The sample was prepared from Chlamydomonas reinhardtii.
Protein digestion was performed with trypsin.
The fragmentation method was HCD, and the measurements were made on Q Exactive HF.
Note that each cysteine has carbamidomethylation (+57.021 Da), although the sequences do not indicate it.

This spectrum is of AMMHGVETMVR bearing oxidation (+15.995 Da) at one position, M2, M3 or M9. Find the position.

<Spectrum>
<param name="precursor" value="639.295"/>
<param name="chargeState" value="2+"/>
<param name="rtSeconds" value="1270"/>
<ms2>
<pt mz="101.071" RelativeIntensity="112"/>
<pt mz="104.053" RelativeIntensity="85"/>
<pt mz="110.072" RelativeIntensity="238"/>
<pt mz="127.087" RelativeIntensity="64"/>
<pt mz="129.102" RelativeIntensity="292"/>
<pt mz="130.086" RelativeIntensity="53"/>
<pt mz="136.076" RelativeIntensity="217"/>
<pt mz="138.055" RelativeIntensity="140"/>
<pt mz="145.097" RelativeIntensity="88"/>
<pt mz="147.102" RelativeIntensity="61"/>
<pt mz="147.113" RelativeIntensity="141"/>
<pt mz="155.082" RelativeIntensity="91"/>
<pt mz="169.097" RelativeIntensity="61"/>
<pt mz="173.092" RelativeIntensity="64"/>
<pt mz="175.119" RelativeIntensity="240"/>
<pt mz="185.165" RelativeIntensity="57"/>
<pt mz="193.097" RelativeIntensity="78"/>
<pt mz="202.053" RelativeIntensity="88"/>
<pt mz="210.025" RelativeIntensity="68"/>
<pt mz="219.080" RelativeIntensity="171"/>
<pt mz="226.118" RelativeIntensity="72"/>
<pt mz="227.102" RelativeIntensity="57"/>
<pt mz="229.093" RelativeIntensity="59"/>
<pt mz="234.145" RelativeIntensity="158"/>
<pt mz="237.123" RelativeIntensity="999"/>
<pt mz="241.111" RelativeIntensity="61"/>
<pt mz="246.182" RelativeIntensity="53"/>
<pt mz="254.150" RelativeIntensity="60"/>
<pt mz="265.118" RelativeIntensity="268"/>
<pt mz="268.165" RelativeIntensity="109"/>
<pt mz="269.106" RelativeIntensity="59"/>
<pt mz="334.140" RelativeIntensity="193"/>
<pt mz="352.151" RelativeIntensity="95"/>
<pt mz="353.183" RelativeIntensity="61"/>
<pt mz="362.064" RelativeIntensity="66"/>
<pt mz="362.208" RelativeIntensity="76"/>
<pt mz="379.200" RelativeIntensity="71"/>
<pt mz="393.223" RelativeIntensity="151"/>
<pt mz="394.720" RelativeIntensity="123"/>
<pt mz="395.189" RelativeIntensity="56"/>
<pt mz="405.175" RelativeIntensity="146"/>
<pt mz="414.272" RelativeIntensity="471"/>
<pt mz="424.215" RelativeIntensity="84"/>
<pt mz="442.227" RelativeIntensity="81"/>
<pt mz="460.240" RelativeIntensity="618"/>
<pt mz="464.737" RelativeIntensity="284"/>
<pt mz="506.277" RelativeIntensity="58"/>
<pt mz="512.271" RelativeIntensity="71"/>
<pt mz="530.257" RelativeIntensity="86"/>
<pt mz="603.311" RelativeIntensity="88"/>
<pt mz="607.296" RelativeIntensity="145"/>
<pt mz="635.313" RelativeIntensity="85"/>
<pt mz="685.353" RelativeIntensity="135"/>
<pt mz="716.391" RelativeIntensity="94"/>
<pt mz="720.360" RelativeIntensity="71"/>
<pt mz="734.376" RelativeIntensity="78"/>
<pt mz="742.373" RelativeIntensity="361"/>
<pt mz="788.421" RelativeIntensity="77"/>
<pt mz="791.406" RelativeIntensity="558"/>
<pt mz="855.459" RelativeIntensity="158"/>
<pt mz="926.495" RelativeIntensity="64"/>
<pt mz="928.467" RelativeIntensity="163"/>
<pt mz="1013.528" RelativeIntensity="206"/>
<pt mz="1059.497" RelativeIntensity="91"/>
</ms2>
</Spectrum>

Fits M2, not M3: b2 at 219.080, y9^2+ at 530.257 and y9 at 1059.497. Localization to M2 is in line with b2 at 219.080, y8^2+ at 464.737 and y7 at 791.406; localization to M9 is not. The modification is assigned to M2: AM(+15.99)MHGVETMVR.

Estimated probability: 99%
Peak assignments:
175.119	y1
506.277	y4
635.313	y5
734.376	y6
791.406	y7
928.467	y8
464.737	y8^2+
1059.497	y9
530.257	y9^2+
219.080	b2
155.082	b2-CH4SO
607.296	parent-CH4SO^2+
104.053	imm(M)
110.072	imm(H)
Likely co-fragmented peptide: TYSAIGPQPESK, 2+, precursor 639.32. Ions: y1 147.113, y2 234.145, b2 265.118, b3 352.151, y4 460.240, y6 685.353, y7 742.373, y8 855.459, y9 926.495, y10 1013.528